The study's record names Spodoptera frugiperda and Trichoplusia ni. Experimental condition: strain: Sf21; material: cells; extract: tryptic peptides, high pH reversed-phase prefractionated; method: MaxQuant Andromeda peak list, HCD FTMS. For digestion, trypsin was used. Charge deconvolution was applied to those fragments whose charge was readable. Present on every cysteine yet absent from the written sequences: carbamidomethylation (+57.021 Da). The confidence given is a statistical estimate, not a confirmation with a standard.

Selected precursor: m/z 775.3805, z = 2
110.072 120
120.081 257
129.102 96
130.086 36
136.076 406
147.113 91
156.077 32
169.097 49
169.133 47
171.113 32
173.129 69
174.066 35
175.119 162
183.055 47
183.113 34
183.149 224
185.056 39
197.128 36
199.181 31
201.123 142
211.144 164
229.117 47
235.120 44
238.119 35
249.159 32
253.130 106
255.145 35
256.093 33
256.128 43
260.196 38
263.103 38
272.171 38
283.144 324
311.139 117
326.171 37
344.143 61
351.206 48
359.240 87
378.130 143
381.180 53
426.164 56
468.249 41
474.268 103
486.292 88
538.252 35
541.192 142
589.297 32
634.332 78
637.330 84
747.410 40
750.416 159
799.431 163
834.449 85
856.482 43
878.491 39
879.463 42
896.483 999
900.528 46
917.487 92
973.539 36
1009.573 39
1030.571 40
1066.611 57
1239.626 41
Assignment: YFDDIPPLDDLAR
Match confidence: near certain, 99%
Modified residues: none | Monoisotopic mass: 1548.7460 Da | Precursor mass error: +0.3 ppm | Explained intensity: 63% | Bonds covered: 9 of 12 | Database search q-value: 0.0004 | Neutral mass: 1548.746 Da | Stretches of unproven order: Y1-F2, P7-L8, L11-A12
Annotation: F immonium 120.081, Y immonium 136.076, y1 175.119, int. IP-28 183.149, int. DI-28 201.123, int. IP 211.144, int. DI 229.117, int. FD 263.103, a2 283.144, b2 311.139, int. DIP 326.171, int. DDI 344.143, y3 359.240, int. FDD 378.130, b3 426.164, y4 474.268, int. PPLDD 538.252, b4 541.192, y5 589.297, y7 799.431, y8-17 879.463, y8 896.483, y9 1009.573, y11 1239.626